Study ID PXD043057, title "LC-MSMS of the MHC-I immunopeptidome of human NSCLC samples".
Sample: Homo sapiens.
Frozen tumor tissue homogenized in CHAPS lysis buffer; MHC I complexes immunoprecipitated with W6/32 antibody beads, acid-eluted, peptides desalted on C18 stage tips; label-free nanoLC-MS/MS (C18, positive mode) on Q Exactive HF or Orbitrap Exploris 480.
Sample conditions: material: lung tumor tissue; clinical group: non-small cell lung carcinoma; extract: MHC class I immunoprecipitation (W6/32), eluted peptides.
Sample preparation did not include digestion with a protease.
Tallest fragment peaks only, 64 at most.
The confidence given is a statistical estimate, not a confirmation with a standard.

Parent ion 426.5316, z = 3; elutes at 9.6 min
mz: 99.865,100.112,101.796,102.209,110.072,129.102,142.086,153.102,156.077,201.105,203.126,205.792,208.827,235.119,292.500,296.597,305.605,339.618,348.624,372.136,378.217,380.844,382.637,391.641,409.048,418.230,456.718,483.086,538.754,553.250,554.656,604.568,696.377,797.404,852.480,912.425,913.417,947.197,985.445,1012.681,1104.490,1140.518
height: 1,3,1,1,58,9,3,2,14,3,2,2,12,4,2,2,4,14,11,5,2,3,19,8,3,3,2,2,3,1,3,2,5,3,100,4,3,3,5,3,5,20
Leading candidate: HPMDAAQRSQH
Conf.: almost certain
PTMs: none
Chemical formula: C51H80N20O17S
Precursor mass error: -0.1 ppm
Intensity explained: 32%
Precursor neutral mass: 1276.573 Da
Annotation:
mz,ion
110.072,Imm-H
1140.518,y10
156.077,y1
1104.490,b10-H2O
912.425,y8
235.119,b2
797.404,y7
380.844,y10^3+
456.718,y8^2+
553.250,b10-NH3^2+